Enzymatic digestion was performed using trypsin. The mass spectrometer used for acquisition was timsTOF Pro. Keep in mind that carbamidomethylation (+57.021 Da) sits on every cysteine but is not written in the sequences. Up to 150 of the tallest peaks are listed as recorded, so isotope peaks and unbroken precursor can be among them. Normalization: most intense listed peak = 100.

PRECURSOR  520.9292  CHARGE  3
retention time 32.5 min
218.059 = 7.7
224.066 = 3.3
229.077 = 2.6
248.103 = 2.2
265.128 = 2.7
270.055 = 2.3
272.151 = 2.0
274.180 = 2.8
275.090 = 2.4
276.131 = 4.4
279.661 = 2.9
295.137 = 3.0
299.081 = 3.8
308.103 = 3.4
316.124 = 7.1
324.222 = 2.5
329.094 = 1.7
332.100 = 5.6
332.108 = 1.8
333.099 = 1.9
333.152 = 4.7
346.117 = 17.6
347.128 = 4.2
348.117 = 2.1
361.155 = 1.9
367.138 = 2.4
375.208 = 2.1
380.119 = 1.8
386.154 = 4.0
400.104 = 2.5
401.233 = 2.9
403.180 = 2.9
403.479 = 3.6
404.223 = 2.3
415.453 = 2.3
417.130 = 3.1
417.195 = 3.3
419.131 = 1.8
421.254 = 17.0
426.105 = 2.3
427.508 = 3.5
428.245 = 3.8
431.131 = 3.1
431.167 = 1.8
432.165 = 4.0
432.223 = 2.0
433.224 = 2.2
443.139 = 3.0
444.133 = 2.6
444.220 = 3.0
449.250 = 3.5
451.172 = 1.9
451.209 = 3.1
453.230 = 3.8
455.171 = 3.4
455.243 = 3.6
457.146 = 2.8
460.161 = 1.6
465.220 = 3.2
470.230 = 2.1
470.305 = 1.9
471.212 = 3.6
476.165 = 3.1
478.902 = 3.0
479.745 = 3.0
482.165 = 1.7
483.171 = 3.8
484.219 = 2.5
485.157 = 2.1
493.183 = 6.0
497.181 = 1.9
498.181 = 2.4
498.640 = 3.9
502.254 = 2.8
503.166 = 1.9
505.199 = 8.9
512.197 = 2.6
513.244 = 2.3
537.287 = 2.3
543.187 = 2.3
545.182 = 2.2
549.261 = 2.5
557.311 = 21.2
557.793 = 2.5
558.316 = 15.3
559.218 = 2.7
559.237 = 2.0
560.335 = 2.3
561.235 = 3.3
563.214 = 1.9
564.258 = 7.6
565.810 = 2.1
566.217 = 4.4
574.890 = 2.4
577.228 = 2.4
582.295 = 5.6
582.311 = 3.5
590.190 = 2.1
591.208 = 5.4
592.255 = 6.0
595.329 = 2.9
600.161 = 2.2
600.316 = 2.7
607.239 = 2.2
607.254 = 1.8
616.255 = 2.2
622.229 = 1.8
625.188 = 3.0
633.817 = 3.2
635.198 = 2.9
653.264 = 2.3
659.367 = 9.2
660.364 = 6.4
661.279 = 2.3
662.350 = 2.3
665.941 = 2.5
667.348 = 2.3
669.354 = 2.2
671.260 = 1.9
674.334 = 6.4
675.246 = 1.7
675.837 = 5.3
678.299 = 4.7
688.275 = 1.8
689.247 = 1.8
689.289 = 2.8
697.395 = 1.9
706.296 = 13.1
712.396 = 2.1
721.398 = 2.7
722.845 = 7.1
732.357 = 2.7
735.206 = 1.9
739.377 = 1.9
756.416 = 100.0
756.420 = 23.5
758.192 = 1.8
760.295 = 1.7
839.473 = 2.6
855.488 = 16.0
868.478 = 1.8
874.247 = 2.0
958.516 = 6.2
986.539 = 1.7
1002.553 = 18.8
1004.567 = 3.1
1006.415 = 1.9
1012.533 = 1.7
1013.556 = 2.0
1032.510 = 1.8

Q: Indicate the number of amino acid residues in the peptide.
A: It has 13 residues.

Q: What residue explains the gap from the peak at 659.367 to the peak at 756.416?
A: Observed 97.049, residue mass 97.053, matched to proline (P).

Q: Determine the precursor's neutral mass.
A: By the relation M = (m/z − 1.00728) × 3, M is 1559.766 Da.

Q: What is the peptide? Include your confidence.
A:
1. VNCGQFVPTHFVR 99%

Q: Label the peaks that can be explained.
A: y3 (421.254), y4^2 (279.661), y5 (659.367), y6 (756.416), y7 (855.488), y7^2 (428.245), y8 (1002.553), y9^2 (565.810), y11^2 (674.334), b4 (431.167), b6 (706.296), y12-17^2 (722.845), a6 (678.299), int. NCG (332.100), int. CGQ (346.117), int. GQFV (432.223), int. NCGQ (460.161), int. CGQF (493.183)

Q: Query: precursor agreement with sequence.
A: The m/z should be 520.9295 in theory, so the error is -0.6 ppm.

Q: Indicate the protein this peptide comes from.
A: Long-chain-fatty-acid--CoA ligase (CCNA_00993, A0A0H3C678), residues 245 to 257.

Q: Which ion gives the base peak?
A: The ion y6 gives the peak at m/z 756.416; it corresponds to the last 6 residues (PTHFVR), charge 1+.

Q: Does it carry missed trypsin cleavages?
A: Zero.